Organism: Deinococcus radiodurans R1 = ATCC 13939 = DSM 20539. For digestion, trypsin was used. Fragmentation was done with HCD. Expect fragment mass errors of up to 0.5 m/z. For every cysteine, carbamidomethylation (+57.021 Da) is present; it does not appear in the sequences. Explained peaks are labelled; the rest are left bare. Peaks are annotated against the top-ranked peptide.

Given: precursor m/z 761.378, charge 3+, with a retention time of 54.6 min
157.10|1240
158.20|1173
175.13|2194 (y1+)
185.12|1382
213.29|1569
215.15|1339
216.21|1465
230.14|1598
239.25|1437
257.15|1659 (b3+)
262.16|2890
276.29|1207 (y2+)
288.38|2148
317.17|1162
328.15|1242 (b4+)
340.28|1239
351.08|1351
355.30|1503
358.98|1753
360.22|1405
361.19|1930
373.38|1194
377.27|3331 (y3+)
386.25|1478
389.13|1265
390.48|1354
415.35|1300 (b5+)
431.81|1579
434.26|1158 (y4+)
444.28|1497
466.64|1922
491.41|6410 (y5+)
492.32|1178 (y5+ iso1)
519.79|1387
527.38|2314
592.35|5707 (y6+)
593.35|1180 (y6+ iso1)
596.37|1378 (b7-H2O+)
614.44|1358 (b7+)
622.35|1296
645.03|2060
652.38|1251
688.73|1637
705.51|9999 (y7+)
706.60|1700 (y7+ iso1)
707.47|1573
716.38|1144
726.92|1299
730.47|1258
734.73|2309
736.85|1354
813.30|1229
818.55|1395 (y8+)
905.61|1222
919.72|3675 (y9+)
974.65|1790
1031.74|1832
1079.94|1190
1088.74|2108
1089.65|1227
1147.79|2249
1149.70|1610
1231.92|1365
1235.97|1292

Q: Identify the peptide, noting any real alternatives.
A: AANASQASSSASTTQTILTGGTTR (99%)